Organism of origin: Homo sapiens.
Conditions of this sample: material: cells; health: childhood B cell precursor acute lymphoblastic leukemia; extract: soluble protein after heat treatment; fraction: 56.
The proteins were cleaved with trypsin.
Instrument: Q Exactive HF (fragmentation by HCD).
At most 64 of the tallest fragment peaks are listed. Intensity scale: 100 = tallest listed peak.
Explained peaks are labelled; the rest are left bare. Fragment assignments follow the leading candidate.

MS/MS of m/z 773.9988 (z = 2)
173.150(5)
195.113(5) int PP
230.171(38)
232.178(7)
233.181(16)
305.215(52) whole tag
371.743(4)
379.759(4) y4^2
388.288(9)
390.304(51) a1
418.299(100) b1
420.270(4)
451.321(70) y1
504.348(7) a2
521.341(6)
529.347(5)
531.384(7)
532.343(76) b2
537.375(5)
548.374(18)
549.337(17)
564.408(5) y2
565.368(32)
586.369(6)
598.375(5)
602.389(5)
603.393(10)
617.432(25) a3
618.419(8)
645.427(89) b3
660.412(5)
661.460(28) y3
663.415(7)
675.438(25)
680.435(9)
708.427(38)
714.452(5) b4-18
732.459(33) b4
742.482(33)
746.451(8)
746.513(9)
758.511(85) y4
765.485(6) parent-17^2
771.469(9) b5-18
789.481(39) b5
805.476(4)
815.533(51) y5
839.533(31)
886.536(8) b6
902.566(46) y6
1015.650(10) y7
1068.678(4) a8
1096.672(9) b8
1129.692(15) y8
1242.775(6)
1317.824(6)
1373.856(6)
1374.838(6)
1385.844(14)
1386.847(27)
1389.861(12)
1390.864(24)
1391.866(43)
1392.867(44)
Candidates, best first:
  (+304.21)-LNISGPPLK(+304.21) (confidence 99%)
Modified residues: a TMTpro tag on the N-terminus and a TMTpro tag on K9; Monoisotopic mass: 1545.9740 Da; Bonds covered: 8 of 8; Precursor neutral mass: 1545.983 Da; Peptide ends: one end was not made by the enzyme; Order not fixed by the main ion series: none